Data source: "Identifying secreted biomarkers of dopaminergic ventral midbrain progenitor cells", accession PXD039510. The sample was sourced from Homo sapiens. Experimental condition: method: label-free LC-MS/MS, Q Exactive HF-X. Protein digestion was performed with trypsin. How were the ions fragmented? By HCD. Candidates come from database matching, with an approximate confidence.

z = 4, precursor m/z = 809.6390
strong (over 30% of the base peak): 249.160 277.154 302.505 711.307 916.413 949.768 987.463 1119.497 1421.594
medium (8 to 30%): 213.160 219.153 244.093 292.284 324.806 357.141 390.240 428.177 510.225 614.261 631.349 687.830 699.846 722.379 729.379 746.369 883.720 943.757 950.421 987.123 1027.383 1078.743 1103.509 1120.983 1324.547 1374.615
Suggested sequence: YLIVVTDGHPLEGYKEPC[+119.0041]GGLEDAVNEAK - long shot, 35%; else none of these - likely, 65%
Observed mass: 3234.527 Da
Peak identities: 631.35: y6; 746.37: y7 +D; 1324.55: y12; 1421.59: y13 +P; 711.31: y13^2+; 1119.50: y20^2+; 916.41: y25^3+; 987.12: y27^3+ +IV; 277.15: b2 +YL; 390.24: b3 +I; 249.16: a2; 213.16: internal IV; 244.09: internal NE; 987.46: y27^3+ isotope